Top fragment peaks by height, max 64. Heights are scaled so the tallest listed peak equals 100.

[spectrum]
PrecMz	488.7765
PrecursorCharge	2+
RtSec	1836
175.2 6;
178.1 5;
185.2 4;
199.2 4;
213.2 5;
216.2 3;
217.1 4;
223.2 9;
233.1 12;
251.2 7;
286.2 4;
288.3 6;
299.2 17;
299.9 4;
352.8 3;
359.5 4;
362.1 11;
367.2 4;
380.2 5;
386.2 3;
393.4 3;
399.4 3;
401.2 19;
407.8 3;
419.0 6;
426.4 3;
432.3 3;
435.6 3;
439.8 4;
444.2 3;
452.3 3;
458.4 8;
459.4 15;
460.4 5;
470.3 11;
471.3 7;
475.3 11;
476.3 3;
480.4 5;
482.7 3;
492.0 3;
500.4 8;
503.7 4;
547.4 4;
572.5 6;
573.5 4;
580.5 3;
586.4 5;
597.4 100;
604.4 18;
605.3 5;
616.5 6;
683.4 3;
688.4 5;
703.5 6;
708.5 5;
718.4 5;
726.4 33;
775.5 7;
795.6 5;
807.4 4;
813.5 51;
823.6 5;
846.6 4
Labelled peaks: y1 175.2, y2 288.3, y3 401.2, y4 500.4, y5 597.4, y5^2 299.2, y6 726.4, y7 813.5, b2 251.2, b3 380.2, y6-18 708.5, b2-18 233.1, b3-18 362.1, a2 223.2
Shortlist:
1. YSEPVLLR, probability 75%
2. YSEPVLIR, probability 25%
Leucine and isoleucine cannot be told apart here.

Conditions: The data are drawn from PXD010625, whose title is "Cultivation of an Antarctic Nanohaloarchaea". Experimental condition: run type: fraction series; organism: Candidatus Nanohaloarchaeum antarcticus with Halorubrum lacusprofundi (enrichment co-culture); material: cells (whole cell protein extract); extract: SDS-PAGE gel slice, in-gel trypsin digest; fraction: gel slice 175-315 kDa. Cleavage enzyme: trypsin. The data come from Orbitrap Fusion Lumos. The fragment scans are low resolution (about ±0.5 m/z).